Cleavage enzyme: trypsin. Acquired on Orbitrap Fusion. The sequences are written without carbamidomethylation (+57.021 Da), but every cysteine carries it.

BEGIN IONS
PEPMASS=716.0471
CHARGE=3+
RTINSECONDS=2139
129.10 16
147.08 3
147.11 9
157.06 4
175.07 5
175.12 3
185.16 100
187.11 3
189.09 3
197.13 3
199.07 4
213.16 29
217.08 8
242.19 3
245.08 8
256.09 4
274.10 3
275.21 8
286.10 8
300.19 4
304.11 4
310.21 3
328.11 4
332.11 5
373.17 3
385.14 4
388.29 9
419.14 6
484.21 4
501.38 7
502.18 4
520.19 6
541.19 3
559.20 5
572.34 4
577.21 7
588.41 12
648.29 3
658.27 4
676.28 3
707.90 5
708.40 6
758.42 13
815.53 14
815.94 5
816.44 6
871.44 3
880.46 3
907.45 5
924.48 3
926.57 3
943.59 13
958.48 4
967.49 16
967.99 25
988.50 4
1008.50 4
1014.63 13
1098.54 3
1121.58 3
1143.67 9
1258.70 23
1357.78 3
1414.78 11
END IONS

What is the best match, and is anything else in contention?
1. LVSSEDTGVDEAQVQSLLKK (confidence 99%)

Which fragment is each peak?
{"129.10": "y1-H2O", "147.08": "internal-SS-CO", "147.11": "y1", "157.06": "internal-SS-H2O", "175.07": "internal-SS", "185.16": "a2", "187.11": "internal-VS", "189.09": "internal-SE-CO", "199.07": "internal-SE-H2O", "213.16": "b2", "217.08": "internal-SE", "242.19": "internal-LK", "245.08": "internal-ED", "256.09": "internal-DTG-H2O", "274.10": "internal-DTG", "275.21": "y2", "286.10": "internal-SSE-H2O", "300.19": "b3", "304.11": "internal-SSE", "332.11": "internal-SED", "373.17": "internal-DTGV", "388.29": "y3", "419.14": "internal-SSED", "501.38": "y4", "572.34": "y10++", "588.41": "y5", "707.90": "y13++", "708.40": "y13++ 13C", "758.42": "y14++", "815.53": "y7", "815.94": "y15++", "816.44": "y15++ 13C", "871.44": "y16-H2O++", "880.46": "y16++", "926.57": "y8-NH3", "943.59": "y8", "958.48": "y18-H2O++", "967.49": "y18++", "967.99": "y18++ 13C", "1008.50": "y19-NH3++", "1014.63": "y9", "1143.67": "y10", "1258.70": "y11", "1357.78": "y12", "1414.78": "y13"}

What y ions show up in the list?
y1, y2, y3, y4, y5, y7, y8, y9, y10, y11, y12, y13, y14, y15, y16 and y18.

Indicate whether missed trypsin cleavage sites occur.
Yes, 1; the enzyme did not cut after K19.